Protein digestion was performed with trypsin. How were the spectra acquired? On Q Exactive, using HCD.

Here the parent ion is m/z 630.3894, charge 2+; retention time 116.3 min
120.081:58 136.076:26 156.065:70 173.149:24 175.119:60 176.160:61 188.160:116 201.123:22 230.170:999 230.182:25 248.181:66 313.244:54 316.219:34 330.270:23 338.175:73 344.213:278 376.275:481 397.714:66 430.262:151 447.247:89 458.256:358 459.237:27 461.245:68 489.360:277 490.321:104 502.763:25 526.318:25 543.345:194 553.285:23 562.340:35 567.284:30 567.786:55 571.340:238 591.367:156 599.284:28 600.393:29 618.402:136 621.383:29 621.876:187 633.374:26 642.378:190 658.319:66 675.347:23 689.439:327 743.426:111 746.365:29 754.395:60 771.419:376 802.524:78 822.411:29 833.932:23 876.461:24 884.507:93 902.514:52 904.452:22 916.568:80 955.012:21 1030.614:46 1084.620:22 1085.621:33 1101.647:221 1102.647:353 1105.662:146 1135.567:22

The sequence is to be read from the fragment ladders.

For the precursor at m/z 630.3894 in charge state 2+, the neutral mass is 1258.764 Da.

The y ions, taken from the C-terminus, build up from water plus a proton (19.018):
y1 376.275: +357.257 = K(+229.16)
y2 489.360: +113.085 = L/I
y3 618.402: +129.042 = E
y4 689.439: +71.037 = A
y5 802.524: +113.085 = L/I
y6 916.568: +114.044 = N
From the final y ion to the whole peptide (MH+): 343.20 = N with the terminal +229.16

For the b series, read from the N-terminus and start from a proton (1.007):
b1 344.213: +343.206 = N with the terminal +229.16
b2 458.256: +114.043 = N
b3 571.340: +113.084 = L/I
b4 642.378: +71.038 = A
b5 771.419: +129.041 = E
b6 884.507: +113.088 = L/I
Difference between MH+ less water and the last b ion: 357.25 = K(+229.16)

So the match is (+229.16)-NNIAEIK(+229.16), and its mass works out to 1258.765 Da. The steps do not tell L from I, so the letters chosen there are not shown by the ladders.

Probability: 99%
Explained peaks: 230.170 = tag ion, 316.219 = a1, 344.213 = b1, 376.275 = y1, 430.262 = a2, 458.256 = b2, 489.360 = y2, 543.345 = a3, 571.340 = b3, 600.393 = y3-H2O, 618.402 = y3, 621.383 = parent-H2O(2+), 621.876 = parent-NH3(2+), 642.378 = b4, 689.439 = y4, 743.426 = a5, 754.395 = b5-NH3, 771.419 = b5, 802.524 = y5, 884.507 = b6, 916.568 = y6